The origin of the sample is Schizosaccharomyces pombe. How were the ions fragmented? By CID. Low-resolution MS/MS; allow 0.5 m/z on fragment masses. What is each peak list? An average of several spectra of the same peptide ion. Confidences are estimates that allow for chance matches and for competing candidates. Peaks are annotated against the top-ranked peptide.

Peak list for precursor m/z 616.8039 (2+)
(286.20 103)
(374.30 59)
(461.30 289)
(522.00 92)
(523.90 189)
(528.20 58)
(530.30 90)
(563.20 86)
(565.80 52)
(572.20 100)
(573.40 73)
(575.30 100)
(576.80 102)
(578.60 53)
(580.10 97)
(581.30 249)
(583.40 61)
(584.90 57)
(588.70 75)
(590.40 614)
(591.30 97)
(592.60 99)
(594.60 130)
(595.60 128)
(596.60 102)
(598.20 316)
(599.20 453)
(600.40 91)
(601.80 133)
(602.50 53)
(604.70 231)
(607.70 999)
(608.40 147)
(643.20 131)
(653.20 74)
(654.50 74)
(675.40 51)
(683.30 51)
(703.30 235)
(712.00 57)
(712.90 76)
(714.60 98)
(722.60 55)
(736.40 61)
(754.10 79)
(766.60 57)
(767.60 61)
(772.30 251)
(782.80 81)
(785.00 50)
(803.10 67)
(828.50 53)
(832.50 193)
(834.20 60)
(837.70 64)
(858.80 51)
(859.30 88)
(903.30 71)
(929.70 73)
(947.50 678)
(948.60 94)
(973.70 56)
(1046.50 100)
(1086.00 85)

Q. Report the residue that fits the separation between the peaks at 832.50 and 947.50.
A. Difference 115.00, in line with aspartate (D) (residue mass 115.03).

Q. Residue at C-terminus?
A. K, that is, lysine.

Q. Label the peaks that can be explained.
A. 286.20 -> b3+ | 374.30 -> y3+ | 461.30 -> y4+ | 523.90 -> y9++ | 530.30 -> b5+ | 590.40 -> y5+ | 591.30 -> y5+ 13C | 607.70 -> parent-H2O++ | 643.20 -> b6+ | 703.30 -> y6+ | 772.30 -> b7+ | 832.50 -> y7+ | 859.30 -> b8+ | 947.50 -> y8+ | 948.60 -> y8+ 13C | 1046.50 -> y9+

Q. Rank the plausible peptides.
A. DAVDELESNLK (99%)